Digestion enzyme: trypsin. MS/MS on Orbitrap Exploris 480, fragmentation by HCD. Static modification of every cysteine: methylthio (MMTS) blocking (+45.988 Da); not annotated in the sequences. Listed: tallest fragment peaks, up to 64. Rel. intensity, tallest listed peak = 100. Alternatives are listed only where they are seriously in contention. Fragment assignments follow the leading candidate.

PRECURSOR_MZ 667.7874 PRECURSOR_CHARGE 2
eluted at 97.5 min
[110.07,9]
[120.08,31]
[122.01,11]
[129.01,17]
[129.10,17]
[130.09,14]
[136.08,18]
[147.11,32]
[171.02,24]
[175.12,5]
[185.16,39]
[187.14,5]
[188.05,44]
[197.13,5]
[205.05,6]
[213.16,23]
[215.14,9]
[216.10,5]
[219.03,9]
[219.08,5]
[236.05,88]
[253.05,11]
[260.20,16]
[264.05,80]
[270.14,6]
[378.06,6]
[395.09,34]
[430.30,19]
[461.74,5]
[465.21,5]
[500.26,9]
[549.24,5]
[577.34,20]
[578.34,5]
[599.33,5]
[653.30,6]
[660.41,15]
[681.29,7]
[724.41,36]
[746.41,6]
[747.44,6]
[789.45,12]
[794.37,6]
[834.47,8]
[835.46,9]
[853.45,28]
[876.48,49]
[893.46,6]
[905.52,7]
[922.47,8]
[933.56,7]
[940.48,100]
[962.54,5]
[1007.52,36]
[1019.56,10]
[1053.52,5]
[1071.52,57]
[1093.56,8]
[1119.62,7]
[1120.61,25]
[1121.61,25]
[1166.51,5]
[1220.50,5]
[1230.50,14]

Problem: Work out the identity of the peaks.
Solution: 147.11 y1 +K | 260.20 y2 +I | 430.30 y4 +GL | 577.34 y5 +M(ox) | 724.41 y6 +F | 853.45 y7 +E | 940.48 y8 +S | 1071.52 y9 +M | 264.05 b2 +NC | 395.09 b3 +M | 129.10 y1-H2O | 130.09 y1-NH3 | 660.41 y6-CH4SO | 789.45 y7-CH4SO | 876.48 y8-CH4SO | 922.47 y8-H2O | 461.74 y8-H2O(2+) | 1007.52 y9-CH4SO | 1053.52 y9-H2O | 378.06 b3-NH3 | 236.05 a2 | 219.08 int(MS) | 465.21 int(FM(ox)GL) | 120.08 imm F

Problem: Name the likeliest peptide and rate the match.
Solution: NCMSEFM(ox)GLIK, very strong